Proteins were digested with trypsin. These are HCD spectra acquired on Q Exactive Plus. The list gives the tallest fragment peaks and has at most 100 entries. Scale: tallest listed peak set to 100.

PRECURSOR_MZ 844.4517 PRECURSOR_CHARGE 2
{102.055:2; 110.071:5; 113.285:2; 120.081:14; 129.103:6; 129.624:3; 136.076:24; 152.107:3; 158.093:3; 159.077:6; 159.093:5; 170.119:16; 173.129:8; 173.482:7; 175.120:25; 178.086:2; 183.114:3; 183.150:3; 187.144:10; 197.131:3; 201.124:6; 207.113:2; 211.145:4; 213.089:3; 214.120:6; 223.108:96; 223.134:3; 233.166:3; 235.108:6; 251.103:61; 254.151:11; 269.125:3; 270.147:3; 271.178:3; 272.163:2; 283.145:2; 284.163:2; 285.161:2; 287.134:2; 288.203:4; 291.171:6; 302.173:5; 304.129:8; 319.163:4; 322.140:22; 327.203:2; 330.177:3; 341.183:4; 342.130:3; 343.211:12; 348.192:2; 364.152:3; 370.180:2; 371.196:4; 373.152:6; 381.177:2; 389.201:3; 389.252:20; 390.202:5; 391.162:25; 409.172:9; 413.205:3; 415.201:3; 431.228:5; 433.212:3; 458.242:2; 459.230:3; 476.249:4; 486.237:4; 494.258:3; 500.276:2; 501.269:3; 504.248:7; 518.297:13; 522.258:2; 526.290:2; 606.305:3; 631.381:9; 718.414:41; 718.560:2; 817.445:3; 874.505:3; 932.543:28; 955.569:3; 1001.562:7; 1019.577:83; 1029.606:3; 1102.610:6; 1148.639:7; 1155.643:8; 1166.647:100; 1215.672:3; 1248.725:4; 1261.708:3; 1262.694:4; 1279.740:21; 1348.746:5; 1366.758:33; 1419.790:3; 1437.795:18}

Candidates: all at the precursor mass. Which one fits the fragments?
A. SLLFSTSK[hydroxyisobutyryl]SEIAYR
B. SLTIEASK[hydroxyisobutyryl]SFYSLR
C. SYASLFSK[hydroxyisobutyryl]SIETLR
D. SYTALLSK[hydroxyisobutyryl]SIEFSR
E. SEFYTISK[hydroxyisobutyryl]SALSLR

Answer: C (SYASLFSK[hydroxyisobutyryl]SIETLR). Counting the matched b and y ions gives 2 for A, 4 for B, 16 for C, 3 for D and 3 for E.

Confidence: 90%
Peak labels: {"1166.647": "y9", "223.108": "a2", "1019.577": "y8", "251.103": "b2", "718.414": "y6", "1366.758": "y11", "932.543": "y7", "175.120": "y1", "391.162": "b4-H2O", "136.076": "immonium Y", "322.140": "b3", "1279.740": "y10", "389.252": "y3", "1437.795": "y12", "120.081": "immonium F", "518.297": "y4", "254.151": "int(ASL-H2O)", "409.172": "b4", "631.381": "y5", "304.129": "b3-H2O", "173.129": "int(SL-CO)", "1148.639": "y9-H2O", "504.248": "b5-H2O", "1001.562": "y8-H2O", "201.124": "int(SL)", "159.077": "int(AS)", "235.108": "int(YA)", "1348.746": "y11-H2O", "302.173": "int(SK[hydroxyisobutyryl])", "288.203": "y2", "1262.694": "y10-NH3", "1419.790": "y12-H2O", "271.178": "y2-NH3", "183.114": "int(SL-H2O)", "501.269": "y4-NH3", "158.093": "y1-NH3", "1261.708": "y10-H2O", "284.163": "int(SK[hydroxyisobutyryl]-H2O)", "102.055": "immonium E", "522.258": "b5", "348.192": "int(SLF)", "207.113": "int(YA-CO)", "272.163": "int(ASL)", "381.177": "a4"}